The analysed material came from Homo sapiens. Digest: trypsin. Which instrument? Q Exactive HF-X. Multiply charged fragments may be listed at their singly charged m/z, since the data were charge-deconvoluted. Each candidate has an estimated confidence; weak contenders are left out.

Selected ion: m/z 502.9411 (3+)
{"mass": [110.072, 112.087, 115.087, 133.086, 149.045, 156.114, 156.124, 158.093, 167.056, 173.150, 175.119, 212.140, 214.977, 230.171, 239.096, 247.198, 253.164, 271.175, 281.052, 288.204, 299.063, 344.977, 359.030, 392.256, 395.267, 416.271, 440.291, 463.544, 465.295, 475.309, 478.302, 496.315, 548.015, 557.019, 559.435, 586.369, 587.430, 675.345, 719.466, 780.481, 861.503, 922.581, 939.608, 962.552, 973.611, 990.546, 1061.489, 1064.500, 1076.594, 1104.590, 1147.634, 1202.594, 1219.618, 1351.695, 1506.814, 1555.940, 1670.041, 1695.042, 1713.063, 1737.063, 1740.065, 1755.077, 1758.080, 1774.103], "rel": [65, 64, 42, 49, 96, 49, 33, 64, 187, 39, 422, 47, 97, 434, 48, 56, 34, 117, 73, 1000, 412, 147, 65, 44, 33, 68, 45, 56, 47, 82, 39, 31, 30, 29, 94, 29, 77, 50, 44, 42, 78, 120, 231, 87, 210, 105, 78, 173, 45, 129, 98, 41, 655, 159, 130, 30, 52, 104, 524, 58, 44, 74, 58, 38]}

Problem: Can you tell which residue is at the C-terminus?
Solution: The residue is arginine (R).

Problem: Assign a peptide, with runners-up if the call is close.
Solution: [TMT6plex]-K[TMT6plex]C[Carbamidomethyl]NENDIR
Assignment confidence: very strong

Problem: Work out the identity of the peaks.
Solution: 288.204 -> y2; 1219.618 -> b6; 230.171 -> intact tag; 175.119 -> y1; 1506.814 -> precursor; 1104.590 -> b5; 271.175 -> y2-NH3; 990.546 -> b4; 559.435 -> a1; 962.552 -> a4; 861.503 -> b3; 587.430 -> b1; 112.087 -> imm(R-NH3); 158.093 -> y1-NH3; 1076.594 -> a5; 719.466 -> a2; 1202.594 -> b6-NH3

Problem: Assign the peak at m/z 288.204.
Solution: At m/z 288.204 the ion is y2, which denotes the last 2 residues (IR), charge 1+.

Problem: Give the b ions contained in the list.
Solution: b1, b3, b4, b5 and b6.

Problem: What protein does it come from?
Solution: CUGBP Elav-like family member 2 (CELF2, O95319), residues 142 to 149.